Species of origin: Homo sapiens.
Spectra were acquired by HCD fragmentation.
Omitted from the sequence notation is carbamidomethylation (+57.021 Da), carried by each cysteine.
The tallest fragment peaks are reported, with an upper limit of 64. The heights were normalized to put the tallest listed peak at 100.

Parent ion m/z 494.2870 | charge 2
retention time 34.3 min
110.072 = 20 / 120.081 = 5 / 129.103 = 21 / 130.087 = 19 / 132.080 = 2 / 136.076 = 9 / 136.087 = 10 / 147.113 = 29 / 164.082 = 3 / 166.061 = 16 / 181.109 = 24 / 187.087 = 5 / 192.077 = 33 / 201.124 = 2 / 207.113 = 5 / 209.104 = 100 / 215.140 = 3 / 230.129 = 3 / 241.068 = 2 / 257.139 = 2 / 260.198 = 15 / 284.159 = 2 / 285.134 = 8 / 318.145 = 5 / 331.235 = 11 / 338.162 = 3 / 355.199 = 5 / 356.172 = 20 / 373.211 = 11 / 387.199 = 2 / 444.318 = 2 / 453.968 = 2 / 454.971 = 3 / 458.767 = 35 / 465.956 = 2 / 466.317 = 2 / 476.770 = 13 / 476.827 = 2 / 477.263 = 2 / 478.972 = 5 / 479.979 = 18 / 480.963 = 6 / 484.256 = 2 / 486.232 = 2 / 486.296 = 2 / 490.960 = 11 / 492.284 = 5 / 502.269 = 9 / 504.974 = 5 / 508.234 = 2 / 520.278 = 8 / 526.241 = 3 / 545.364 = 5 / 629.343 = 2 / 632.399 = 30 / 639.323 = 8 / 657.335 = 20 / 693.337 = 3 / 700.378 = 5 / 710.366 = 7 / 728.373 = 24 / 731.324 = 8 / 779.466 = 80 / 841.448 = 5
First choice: AHFSTLAIK [high]
Modified residues: none; Monoisotopic mass: 986.5549 Da; Precursor error: +4.6 ppm; Cleavages seen: 8 of 8; Protein: UDP-N-acetylglucosamine--peptide N-acetylglucosaminyltransferase 110 kDa subunit (OGT, O15294); Position in protein: 75-83
Matched peaks:
110.072 = 20 = immonium H / 120.081 = 5 = immonium F / 129.103 = 21 = y1-H2O / 130.087 = 19 = y1-NH3 / 132.080 = 2 = ? / 136.076 = 9 = ? / 136.087 = 10 = ? / 147.113 = 29 = y1 / 164.082 = 3 = ? / 166.061 = 16 = ? / 181.109 = 24 = a2 / 187.087 = 5 = ? / 192.077 = 33 = ? / 201.124 = 2 = ? / 207.113 = 5 = ? / 209.104 = 100 = b2 / 215.140 = 3 = int. TL / 230.129 = 3 = ? / 241.068 = 2 = ? / 257.139 = 2 = int. HF-CO / 260.198 = 15 = y2 / 284.159 = 2 = ? / 285.134 = 8 = int. HF / 318.145 = 5 = ? / 331.235 = 11 = y3 / 338.162 = 3 = b3-H2O / 355.199 = 5 = ? / 356.172 = 20 = b3 / 373.211 = 11 = int. STLA / 387.199 = 2 = ? / 444.318 = 2 = y4 / 453.968 = 2 = ? / 454.971 = 3 = ? / 458.767 = 35 = y8++ / 465.956 = 2 = ? / 466.317 = 2 = ? / 476.770 = 13 = ? / 476.827 = 2 = ? / 477.263 = 2 = ? / 478.972 = 5 = ? / 479.979 = 18 = ? / 480.963 = 6 = ? / 484.256 = 2 = ? / 486.232 = 2 = ? / 486.296 = 2 = ? / 490.960 = 11 = ? / 492.284 = 5 = ? / 502.269 = 9 = ? / 504.974 = 5 = ? / 508.234 = 2 = ? / 520.278 = 8 = ? / 526.241 = 3 = b5-H2O / 545.364 = 5 = y5 / 629.343 = 2 = a6 / 632.399 = 30 = y6 / 639.323 = 8 = b6-H2O / 657.335 = 20 = b6 / 693.337 = 3 = ? / 700.378 = 5 = a7 / 710.366 = 7 = b7-H2O / 728.373 = 24 = b7 / 731.324 = 8 = ? / 779.466 = 80 = y7 / 841.448 = 5 = ?